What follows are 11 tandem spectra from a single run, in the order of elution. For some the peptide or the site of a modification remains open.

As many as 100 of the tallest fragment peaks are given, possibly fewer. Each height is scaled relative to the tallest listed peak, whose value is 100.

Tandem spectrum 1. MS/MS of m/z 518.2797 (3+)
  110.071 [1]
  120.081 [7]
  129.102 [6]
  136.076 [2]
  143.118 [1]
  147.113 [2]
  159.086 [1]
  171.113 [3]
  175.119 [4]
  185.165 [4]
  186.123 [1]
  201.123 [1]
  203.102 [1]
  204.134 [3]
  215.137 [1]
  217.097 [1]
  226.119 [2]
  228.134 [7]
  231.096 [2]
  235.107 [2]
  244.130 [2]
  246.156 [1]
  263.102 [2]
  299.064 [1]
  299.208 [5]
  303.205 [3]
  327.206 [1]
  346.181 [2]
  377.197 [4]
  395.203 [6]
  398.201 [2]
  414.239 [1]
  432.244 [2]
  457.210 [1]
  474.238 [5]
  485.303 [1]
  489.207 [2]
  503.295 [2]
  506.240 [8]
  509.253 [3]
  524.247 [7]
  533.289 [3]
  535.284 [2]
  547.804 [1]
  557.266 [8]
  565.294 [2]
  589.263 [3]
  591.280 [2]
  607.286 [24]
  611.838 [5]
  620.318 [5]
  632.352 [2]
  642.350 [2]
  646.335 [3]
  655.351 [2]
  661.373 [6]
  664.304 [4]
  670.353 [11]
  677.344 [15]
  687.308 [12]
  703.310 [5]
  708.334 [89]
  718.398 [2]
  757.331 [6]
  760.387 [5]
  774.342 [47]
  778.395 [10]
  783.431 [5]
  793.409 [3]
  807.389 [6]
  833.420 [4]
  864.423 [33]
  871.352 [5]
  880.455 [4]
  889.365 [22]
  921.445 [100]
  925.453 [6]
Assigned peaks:
120.081	immonium F
129.102	y(1)-H2O
147.113	y(1)
185.165	a(2)
186.123	y(2)-H2O
204.134	y(2)
303.205	y(3)
414.239	y(4)-H2O
432.244	y(4)
533.289	y(5)
620.318	y(6)
677.344	y(7)
760.387	y(8)-H2O
778.395	y(8)
925.453	y(9)
ID: LVDKTAFTGSTEVGK (fairly confident)

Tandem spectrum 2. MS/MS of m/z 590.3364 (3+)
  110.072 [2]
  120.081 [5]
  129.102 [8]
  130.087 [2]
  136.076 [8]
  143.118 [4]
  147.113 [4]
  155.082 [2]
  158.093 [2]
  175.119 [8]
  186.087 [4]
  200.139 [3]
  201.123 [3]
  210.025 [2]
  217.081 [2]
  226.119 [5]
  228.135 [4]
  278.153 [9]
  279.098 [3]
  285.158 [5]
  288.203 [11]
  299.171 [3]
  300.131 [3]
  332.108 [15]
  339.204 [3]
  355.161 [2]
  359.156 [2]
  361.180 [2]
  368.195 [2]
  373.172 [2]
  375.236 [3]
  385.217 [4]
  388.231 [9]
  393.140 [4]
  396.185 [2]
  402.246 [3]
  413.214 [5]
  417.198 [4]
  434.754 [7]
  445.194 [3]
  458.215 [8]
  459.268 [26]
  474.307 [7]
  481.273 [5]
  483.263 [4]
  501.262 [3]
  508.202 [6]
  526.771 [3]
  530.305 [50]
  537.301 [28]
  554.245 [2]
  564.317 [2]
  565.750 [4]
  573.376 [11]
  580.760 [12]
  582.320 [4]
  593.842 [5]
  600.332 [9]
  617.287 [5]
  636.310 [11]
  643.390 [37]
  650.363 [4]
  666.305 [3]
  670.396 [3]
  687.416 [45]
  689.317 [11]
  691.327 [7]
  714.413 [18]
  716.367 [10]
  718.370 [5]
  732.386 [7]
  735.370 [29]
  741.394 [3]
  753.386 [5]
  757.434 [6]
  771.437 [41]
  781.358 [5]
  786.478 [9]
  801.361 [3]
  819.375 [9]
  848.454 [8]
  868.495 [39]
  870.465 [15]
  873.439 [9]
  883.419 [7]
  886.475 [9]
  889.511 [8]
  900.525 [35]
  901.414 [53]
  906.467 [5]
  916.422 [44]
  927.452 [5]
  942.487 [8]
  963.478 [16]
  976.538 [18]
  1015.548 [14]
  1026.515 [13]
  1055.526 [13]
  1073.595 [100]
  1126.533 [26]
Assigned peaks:
129.102	y(1)-H2O
130.087	y(1)-NH3
143.118	a(2)
147.113	y(1)
285.158	b(3)
537.301	y(12)++
573.376	y(6)
593.842	y(13)++
889.511	y(10)
976.538	y(11)
1073.595	y(12)
ID: AVNANIIPSSTGAAKAVGK (fairly confident)
Probable co-eluting peptide: YDNVNVVTVR [z=2] - y(1) 175.119, b(2) 279.098, y(3) 375.236, b(3) 393.140, y(4) 474.307, y(6) 687.416, y(8) 900.525, y(9) 1015.548

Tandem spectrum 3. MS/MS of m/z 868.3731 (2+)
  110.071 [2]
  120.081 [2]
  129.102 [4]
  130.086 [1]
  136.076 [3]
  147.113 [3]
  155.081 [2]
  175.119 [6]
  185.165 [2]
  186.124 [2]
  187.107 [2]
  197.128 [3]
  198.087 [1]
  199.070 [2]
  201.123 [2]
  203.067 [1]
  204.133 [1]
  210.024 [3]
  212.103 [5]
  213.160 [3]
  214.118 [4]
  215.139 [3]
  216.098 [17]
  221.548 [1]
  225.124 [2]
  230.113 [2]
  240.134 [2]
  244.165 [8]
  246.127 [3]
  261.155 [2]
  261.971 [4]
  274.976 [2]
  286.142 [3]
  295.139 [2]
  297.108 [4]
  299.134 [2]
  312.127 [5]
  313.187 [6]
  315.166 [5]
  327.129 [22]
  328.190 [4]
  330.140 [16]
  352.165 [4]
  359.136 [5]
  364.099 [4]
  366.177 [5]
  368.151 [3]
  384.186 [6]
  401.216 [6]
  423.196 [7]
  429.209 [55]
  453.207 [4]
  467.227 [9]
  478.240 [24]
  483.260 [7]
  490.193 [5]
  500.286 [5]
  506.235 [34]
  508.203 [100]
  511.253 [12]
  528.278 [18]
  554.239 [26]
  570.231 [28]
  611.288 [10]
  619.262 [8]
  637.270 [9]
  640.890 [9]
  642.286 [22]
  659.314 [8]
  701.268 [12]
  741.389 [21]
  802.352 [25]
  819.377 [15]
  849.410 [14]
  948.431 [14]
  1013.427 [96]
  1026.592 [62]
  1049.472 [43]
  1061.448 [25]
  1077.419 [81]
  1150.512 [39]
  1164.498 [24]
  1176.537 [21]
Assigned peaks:
136.076	immonium Y
198.087	b(2)-H2O
199.070	b(2)-NH3
212.103	internal PGG
216.098	b(2)
297.108	y(2)
312.127	b(3)-H2O
313.187	internal NVV
315.166	internal TNV
327.129	internal PGGD
330.140	b(3)
359.136	internal PGGM[Oxidation]
366.177	internal PGGPG
401.216	a(4)
423.196	internal PGGPGG
429.209	b(4)
490.193	y(5)-H2O
508.203	y(5)
511.253	b(5)-NH3
528.278	b(5)
642.286	b(6)-NH3
659.314	b(6)
1013.427	y(12)-CH4SO
1077.419	y(12)
ID: NTNVVMPGGPGGM[Oxidation]PGGDY (fairly confident)

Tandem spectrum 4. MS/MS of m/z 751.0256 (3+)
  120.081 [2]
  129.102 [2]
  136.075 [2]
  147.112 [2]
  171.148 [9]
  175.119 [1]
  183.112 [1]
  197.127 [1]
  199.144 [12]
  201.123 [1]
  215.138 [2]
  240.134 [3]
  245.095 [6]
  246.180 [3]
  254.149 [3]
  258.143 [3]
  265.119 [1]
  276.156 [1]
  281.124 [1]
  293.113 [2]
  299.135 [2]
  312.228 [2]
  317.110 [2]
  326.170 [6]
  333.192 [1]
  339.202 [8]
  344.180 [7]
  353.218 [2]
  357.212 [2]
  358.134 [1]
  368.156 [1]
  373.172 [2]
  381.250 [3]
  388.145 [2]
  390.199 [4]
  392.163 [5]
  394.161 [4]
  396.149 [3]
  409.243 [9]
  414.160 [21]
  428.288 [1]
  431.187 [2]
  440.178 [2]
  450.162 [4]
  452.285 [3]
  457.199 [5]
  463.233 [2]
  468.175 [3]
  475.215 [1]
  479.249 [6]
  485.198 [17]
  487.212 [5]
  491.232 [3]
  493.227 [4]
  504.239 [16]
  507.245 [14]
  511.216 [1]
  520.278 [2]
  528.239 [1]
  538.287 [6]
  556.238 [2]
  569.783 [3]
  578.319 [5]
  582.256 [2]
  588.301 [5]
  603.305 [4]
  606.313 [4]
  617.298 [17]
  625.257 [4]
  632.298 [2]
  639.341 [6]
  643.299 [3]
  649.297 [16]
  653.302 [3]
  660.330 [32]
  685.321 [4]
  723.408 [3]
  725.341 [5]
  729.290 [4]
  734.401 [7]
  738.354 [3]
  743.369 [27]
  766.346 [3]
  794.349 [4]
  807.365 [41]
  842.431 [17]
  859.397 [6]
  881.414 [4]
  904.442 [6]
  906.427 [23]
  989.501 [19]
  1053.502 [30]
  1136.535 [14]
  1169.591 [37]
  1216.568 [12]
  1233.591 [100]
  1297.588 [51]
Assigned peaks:
120.081	immonium F
129.102	y(1)-H2O
147.112	y(1)
171.148	a(2)
199.144	b(2)
258.143	y(2)-H2O
276.156	y(2)
281.124	internal PSN-H2O
299.135	internal PSN
312.228	b(3)
317.110	internal SND
358.134	internal NNE
373.172	y(3)-NH3
381.250	b(4)-H2O
388.145	internal SNDA
390.199	y(3)
392.163	internal PM[Oxidation]F
414.160	internal PSND
452.285	b(5)-H2O
485.198	internal PSNDA
487.212	y(4)-NH3
491.232	internal PM[Oxidation]FV
504.239	y(4)
603.305	y(5)
617.298	y(11)-CH4SO++
643.299	y(6)-NH3
649.297	y(11)++
660.330	y(6)
743.369	y(7)-CH4SO
807.365	y(7)
842.431	y(8)-CH4SO
906.427	y(8)
989.501	y(9)-CH4SO
1053.502	y(9)
1136.535	y(10)-CH4SO
1233.591	y(11)-CH4SO
1297.588	y(11)
ID: VVISAPSNDAPM[Oxidation]FVM[Oxidation]GVNNEK (confident)

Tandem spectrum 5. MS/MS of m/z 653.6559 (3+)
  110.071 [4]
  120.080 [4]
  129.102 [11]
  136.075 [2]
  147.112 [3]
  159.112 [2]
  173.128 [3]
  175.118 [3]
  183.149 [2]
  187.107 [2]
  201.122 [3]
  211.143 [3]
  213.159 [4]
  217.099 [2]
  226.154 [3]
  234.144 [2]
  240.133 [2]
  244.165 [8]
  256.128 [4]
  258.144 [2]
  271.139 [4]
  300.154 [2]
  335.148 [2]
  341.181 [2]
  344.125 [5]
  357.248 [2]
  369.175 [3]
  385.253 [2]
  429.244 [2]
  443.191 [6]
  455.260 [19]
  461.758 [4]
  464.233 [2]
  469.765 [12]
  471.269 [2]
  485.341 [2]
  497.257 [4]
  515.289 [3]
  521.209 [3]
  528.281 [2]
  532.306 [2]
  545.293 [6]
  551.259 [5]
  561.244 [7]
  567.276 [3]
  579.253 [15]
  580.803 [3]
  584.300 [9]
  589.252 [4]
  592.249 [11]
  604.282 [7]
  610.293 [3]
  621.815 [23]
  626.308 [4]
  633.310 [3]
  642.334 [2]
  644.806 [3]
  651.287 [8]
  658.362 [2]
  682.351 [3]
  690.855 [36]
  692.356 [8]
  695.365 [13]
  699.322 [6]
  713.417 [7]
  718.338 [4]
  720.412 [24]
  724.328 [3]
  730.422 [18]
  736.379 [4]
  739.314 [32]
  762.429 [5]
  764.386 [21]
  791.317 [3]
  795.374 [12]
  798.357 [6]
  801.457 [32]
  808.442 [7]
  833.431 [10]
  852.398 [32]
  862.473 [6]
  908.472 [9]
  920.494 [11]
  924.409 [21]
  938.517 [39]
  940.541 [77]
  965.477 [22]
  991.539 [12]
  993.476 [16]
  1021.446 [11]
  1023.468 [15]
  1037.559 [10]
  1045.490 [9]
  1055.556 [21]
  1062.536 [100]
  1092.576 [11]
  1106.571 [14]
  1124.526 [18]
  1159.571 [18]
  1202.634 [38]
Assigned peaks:
110.071	immonium H
120.080	immonium F
129.102	y(1)-H2O
147.112	y(1)
226.154	y(2)-H2O
244.165	y(2)
341.181	y(3)-NH3
344.125	internal PDM
443.191	internal PDMV
455.260	y(4)
464.233	internal GMKF
469.765	y(8)++
551.259	a(5)
561.244	b(5)-H2O
579.253	b(5)
642.334	y(11)++
651.287	internal PDMVHA
690.855	y(12)++
730.422	y(6)
764.386	y(13)++
801.457	y(7)
938.517	y(8)
1021.446	b(9)
ID: DGMKFPDMVHAFKPNPK (confident)

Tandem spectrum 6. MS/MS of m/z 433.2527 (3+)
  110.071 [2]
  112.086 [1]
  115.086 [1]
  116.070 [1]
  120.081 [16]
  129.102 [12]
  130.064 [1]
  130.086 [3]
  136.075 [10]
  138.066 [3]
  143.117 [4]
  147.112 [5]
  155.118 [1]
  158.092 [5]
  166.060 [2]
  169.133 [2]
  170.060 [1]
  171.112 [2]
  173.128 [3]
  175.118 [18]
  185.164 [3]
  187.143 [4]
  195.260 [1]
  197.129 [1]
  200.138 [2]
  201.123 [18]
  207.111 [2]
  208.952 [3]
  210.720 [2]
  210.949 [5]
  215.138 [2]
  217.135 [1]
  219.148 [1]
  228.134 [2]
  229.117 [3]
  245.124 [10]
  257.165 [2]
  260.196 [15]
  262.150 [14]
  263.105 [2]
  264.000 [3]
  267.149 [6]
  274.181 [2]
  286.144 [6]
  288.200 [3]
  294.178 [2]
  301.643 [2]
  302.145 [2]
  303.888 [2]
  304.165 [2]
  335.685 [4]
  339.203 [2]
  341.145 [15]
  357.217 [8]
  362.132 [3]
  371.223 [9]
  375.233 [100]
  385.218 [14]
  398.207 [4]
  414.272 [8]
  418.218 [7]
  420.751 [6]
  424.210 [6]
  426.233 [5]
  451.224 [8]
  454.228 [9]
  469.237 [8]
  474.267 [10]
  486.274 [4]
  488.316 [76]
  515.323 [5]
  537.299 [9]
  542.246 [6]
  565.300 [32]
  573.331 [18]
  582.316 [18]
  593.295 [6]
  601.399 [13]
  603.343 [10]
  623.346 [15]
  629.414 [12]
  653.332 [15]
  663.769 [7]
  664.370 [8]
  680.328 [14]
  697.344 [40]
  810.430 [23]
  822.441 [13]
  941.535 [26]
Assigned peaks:
112.086	immonium R-NH3
158.092	y(1)-NH3
175.118	y(1)
200.138	internal NL-CO
201.123	a(2)
228.134	internal NL
229.117	b(2)
245.124	y(2)-NH3
262.150	y(2)
339.203	b(3)-H2O
341.145	internal PEN
357.217	y(9)+++
375.233	y(3)
454.228	internal PENL
469.237	internal KPEN
488.316	y(4)
565.300	b(5)-H2O
601.399	y(5)
680.328	b(6)-NH3
697.344	b(6)
810.430	b(7)
941.535	y(8)
ID: DLKPENLLLSR (confident)

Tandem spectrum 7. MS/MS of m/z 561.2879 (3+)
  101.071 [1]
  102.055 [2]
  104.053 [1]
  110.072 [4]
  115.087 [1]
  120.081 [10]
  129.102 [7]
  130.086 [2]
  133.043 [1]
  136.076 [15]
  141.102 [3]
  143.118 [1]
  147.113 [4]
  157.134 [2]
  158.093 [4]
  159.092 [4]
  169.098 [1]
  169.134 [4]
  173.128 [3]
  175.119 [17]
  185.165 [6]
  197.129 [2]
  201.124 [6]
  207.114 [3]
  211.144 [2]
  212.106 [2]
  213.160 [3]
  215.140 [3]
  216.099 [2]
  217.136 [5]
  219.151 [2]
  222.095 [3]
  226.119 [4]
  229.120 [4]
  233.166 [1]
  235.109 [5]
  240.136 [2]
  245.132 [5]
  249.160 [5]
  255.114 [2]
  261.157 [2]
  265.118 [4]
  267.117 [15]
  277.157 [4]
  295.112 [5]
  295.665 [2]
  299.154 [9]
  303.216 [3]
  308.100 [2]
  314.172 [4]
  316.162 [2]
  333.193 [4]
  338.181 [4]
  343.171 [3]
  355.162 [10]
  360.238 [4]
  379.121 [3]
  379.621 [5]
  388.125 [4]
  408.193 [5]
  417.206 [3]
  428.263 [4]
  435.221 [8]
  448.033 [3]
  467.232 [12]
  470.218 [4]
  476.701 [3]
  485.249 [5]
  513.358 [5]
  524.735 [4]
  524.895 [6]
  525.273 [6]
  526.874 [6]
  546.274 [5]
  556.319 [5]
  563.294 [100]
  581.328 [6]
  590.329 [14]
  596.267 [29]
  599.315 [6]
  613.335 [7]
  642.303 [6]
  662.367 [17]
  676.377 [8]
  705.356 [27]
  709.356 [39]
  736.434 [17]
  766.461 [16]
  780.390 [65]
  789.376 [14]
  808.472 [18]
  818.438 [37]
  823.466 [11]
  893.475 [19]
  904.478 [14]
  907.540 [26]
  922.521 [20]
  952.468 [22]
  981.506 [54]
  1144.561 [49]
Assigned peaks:
101.071	immonium Q
102.055	immonium E
136.076	immonium Y
158.093	y(1)-NH3
175.119	y(1)
207.114	a(2)
235.109	b(2)
314.172	internal AIE
355.162	internal PEQ
417.206	b(4)-H2O
435.221	b(4)
467.232	y(3)
596.267	y(4)
709.356	y(5)
780.390	y(6)
789.376	b(7)
893.475	y(7)
ID: YALSPEQIAIEYER (confident)

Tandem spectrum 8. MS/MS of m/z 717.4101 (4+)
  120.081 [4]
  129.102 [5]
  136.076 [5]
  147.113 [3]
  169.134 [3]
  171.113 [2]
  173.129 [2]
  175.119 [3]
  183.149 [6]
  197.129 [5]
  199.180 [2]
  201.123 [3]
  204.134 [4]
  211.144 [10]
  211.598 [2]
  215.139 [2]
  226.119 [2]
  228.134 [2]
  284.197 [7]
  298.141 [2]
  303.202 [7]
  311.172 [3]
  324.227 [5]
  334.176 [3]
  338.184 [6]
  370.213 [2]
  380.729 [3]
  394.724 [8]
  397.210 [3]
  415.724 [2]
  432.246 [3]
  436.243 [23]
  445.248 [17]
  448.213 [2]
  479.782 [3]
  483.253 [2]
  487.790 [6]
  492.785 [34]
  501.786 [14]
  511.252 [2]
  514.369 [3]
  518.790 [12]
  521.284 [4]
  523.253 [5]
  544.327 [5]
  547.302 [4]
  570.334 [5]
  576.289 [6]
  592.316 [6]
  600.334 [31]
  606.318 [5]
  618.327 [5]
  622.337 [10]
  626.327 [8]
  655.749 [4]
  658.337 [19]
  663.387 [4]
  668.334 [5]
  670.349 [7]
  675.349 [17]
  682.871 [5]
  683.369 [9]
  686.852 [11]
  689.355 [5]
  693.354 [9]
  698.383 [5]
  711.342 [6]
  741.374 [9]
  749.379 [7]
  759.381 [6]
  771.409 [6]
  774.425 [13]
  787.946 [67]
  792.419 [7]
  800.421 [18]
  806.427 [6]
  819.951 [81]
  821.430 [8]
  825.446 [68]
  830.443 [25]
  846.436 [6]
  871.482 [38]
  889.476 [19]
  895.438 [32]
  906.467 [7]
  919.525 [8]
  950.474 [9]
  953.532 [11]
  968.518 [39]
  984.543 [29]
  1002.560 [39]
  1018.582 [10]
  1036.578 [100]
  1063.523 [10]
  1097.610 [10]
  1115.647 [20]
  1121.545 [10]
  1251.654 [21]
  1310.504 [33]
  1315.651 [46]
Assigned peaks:
129.102	y(1)-H2O
147.113	y(1)
183.149	a(2)
204.134	y(2)
211.144	b(2)
298.141	internal PAE
303.202	y(3)
324.227	internal ILP
394.724	b(9)++
397.210	internal PAEV
432.246	y(4)
492.785	b(11)-H2O++
501.786	b(11)++
523.253	internal PQPAE
547.302	internal PVVGGH
600.334	y(6)
658.337	y(12)++
771.409	y(14)++
787.946	y(15)-CH4SO++
819.951	y(15)++
825.446	y(8)
953.532	y(9)
1002.560	b(11)
1036.578	y(10)-CH4SO
1115.647	b(12)
1315.651	y(12)
ID: IPVVGGHAGITILPLISQM[Oxidation]KPQPAEVGK (leaning); or IPVVGGHAGTIILPLISQM[Oxidation]KPQPAEVGK (doubtful)
Two adjacent residues could be the other way round.

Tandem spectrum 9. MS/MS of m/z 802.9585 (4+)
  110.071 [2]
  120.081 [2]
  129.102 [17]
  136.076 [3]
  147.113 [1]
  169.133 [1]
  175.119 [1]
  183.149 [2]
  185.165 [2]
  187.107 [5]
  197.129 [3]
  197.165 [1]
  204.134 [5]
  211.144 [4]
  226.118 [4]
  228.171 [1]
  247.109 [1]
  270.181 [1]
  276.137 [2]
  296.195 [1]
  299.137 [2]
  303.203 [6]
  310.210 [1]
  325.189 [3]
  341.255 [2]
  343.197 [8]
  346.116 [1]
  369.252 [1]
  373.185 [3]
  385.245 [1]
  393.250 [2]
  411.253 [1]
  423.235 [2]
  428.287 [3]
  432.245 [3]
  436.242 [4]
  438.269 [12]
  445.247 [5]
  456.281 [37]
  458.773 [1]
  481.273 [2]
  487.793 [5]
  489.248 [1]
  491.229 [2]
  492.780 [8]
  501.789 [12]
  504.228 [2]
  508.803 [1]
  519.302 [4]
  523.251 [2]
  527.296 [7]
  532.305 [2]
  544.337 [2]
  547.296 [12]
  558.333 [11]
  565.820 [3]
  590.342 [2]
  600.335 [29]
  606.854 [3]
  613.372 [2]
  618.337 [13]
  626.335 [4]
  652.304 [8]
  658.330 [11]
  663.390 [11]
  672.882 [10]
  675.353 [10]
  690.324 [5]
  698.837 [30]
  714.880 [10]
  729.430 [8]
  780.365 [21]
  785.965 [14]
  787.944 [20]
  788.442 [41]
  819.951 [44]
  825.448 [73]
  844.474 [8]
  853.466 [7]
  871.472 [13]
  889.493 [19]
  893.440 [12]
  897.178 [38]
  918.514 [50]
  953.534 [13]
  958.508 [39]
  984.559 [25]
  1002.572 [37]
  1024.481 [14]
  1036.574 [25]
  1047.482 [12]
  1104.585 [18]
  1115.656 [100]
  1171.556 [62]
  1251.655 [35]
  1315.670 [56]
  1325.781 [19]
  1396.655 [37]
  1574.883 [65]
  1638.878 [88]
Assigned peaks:
110.071	immonium H
129.102	y(1)-H2O
147.113	y(1)
169.133	internal PV-CO
183.149	internal IP-CO
187.107	a(2)
197.129	internal PV
204.134	y(2)
211.144	internal IP
226.118	internal PQ
228.171	internal VK
276.137	internal M[Oxidation]K
296.195	internal PVV
303.203	y(3)
310.210	internal IPV
325.189	b(3)-H2O
341.255	internal VKI
343.197	b(3)
385.245	internal GITI
428.287	a(4)
432.245	y(4)
438.269	b(4)-H2O
456.281	b(4)
491.229	internal SQM[Oxidation]K
492.780	b(10)-H2O++
501.789	b(10)++
523.251	internal PQPAE
547.296	internal PVVGGH
565.820	b(12)++
600.335	y(6)
626.335	y(12)-CH4SO++
658.330	y(12)++
672.882	b(14)++
714.880	y(13)++
729.430	b(15)++
785.965	b(16)++
787.944	y(15)-CH4SO++
819.951	y(15)++
825.448	y(8)
918.514	y(27)+++
953.534	y(9)
984.559	b(10)-H2O
1002.572	b(10)
1036.574	y(10)-CH4SO
1315.670	y(12)
1574.883	y(15)-CH4SO
1638.878	y(15)
ID: DVKIPVVGGHAGITILPLISQM[Oxidation]KPQPAEVGK (confident)

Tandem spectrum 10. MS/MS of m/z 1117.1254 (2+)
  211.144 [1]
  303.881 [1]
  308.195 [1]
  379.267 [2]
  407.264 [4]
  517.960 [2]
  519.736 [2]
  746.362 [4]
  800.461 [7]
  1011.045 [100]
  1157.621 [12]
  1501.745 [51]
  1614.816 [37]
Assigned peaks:
211.144	internal PL
308.195	internal PPL
379.267	a(4)
407.264	b(4)
800.461	y(8)
1011.045	y(19)++
1157.621	y(11)
1501.745	y(14)
1614.816	y(15)
ID: LVPPLVITNEEIDEAVAAIAR (fairly confident)

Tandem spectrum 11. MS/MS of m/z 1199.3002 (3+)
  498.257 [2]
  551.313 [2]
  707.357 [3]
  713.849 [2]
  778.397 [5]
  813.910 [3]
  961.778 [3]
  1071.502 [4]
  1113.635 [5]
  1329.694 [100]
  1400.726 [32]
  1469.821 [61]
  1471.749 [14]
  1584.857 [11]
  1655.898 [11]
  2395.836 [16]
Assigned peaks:
551.313	b(6)-H2O
1329.694	y(12)
1400.726	y(13)
1471.749	y(14)
1584.857	y(15)
1655.898	y(16)
ID: SIAPSIVADSASTAAAAAAAATAALAAPSIVATETINER (tentative)

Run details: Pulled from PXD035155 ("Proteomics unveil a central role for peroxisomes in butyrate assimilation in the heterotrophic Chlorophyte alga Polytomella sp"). Sample species: Polytomella sp. SAG 198.80. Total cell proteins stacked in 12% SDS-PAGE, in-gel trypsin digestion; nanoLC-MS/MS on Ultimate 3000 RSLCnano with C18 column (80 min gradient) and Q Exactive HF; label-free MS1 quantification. Experimental condition: strain: SAG 198.80; material: cells; medium: HBP medium with butyrate (1 gC/L); time: exponential growth phase. Digested with trypsin. Spectrometer: Q Exactive HF.